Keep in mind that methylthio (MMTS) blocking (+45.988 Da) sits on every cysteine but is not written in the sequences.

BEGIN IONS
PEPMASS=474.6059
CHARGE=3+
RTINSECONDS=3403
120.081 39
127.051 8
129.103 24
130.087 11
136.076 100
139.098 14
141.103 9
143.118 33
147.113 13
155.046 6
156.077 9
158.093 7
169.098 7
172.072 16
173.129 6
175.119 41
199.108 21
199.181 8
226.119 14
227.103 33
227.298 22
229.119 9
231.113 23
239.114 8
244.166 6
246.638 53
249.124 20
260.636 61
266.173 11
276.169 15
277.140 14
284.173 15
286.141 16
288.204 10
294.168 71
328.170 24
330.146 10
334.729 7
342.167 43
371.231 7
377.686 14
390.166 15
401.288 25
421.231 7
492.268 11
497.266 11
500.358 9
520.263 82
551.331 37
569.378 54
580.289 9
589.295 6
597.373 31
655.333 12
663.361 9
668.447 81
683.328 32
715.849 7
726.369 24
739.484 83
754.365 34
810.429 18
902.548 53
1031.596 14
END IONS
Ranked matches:
1. RHPEYAVS(-h2o)VLLR, probability 0.90
Mass error: +1.4 ppm; Protein: Albumin (ALB, P02769); Location: 360-371; Taxon: Bos taurus; Residues the ladder does not order: R1-H2
Fragment assignments: imm Y = 136.076 | internal-VS(-h2o)-CO = 141.103 | y(1)-NH3 = 158.093 | internal-VS(-h2o) = 169.098 | y(1) = 175.119 | internal-PE-CO = 199.108 | internal-PE = 227.103 | b(4)++ = 260.636 | a(2) = 266.173 | b(2)-NH3 = 277.140 | y(2) = 288.204 | b(2) = 294.168 | y(6)++ = 334.729 | b(5)++ = 342.167 | b(6)++ = 377.686 | internal-PEY = 390.166 | y(3) = 401.288 | a(4) = 492.268 | y(4) = 500.358 | b(4) = 520.263 | y(5) = 569.378 | a(5) = 655.333 | y(6) = 668.447 | b(5) = 683.328 | a(6) = 726.369 | y(7) = 739.484 | b(6) = 754.365 | y(8) = 902.548 | y(9) = 1031.596

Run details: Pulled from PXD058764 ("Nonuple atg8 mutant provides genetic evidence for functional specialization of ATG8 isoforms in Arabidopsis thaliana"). Taxon: Arabidopsis thaliana. Sample conditions: strain: Col-0; material: seedlings, 7-day-old; extract: streptavidin pull-down of biotinylated proteins, on-bead trypsin digest. Proteolysis was carried out with trypsin. Instrument: Orbitrap Exploris 480, HCD.